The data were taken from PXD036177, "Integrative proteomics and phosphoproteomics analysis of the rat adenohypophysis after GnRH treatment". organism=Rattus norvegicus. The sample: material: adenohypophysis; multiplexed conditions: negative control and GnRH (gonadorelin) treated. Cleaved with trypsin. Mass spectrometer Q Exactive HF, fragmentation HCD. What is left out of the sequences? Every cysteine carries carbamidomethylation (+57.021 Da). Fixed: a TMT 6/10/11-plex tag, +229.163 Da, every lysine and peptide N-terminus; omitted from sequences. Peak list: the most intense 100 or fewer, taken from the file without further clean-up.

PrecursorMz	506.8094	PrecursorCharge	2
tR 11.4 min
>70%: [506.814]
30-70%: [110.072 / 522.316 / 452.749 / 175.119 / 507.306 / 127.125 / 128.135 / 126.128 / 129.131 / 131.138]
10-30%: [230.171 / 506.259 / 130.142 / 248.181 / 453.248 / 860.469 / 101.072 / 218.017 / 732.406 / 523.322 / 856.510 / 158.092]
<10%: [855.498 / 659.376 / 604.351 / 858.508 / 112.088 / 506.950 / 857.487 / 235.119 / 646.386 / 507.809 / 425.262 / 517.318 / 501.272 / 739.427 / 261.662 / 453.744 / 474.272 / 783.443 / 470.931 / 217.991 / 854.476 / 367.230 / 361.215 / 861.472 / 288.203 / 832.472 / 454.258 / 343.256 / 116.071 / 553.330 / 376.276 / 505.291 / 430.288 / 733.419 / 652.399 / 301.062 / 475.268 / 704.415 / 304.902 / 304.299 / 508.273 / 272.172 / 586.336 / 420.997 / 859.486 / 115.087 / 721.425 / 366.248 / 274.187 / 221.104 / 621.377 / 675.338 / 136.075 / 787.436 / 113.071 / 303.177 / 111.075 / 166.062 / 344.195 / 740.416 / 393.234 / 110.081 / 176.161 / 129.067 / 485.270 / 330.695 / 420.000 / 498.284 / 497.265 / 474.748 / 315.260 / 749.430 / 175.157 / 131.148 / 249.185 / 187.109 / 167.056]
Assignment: HSVVSVR
Conf.: confident
Formula: C41[13C]4H78N13[15N]O12; Mass error: +1.4 ppm; Matched intensity: 38%; Backbone bonds with an ion: 6 of 6; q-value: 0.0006; Source protein: Alpha-mannosidase 2 (Man2a1, P28494); Taxon: Rattus norvegicus; Measured neutral mass: 1011.604 Da; Stretches of unproven order: none
Fragment matches: Imm-H 110.072, Imm-H isotope 111.075, Imm-R-NH3 112.088, tag reporter 126.128, tag reporter 127.125, tag reporter 128.135, tag reporter 129.131, tag reporter 130.142, tag reporter 131.138, tag reporter 131.148, y1-NH3 158.092, y1 175.119, intact tag 230.171, y2 274.187, y3-NH3 344.195, y3 361.215, b1 367.230, b2 454.258, b3 553.330, y6 646.386, b4 652.399, b5-H2O 721.425, b5 739.427
Probably co-isolated: ISSSQQHPHLR, 3+, precursor 506.95. Ions: y2 288.203, y3 425.262, b2 430.288, b3 517.318, y4 522.316, b4 604.351, y5 659.376, b5 732.406, y6 787.436, b6 860.469